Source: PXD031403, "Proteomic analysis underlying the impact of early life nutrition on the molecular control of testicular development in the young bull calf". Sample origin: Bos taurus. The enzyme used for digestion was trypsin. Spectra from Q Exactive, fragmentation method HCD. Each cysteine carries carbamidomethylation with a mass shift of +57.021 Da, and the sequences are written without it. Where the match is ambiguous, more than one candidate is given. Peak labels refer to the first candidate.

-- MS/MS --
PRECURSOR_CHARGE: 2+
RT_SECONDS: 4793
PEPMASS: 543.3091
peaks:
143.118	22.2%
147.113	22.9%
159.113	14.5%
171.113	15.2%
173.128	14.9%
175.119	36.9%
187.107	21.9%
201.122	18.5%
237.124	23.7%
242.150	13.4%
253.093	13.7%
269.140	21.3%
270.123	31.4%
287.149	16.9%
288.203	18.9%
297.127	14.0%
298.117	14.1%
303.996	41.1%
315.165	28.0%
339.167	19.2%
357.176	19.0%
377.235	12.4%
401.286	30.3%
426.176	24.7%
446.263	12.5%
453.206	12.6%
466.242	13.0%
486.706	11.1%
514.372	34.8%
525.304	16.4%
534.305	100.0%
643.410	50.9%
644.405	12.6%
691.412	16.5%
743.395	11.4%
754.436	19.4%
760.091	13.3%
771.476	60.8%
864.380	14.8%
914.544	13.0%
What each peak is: 175.119 = y1+; 288.203 = y2+; 401.286 = y3+; 514.372 = y4+; 643.410 = y5+; 771.476 = y6+; 754.436 = y6-NH3+; 377.235 = y6-H2O++; 298.117 = b2-NH3+; 426.176 = b3-NH3+; 287.149 = a2+; 534.305 = p-H2O++
Putative IDs:
- QWQELLLR: 99%
Chemical formula: C50H80N14O13
Calculated mass: 1084.6029 Da
Mass error: +0.7 ppm
Matched intensity: 46%
Bonds covered: 6 of 7
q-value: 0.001
Source protein: FERM domain-containing protein 8 (FRMD8, A5PK03)
Position in protein: 100-107
Precursor neutral mass: 1084.604 Da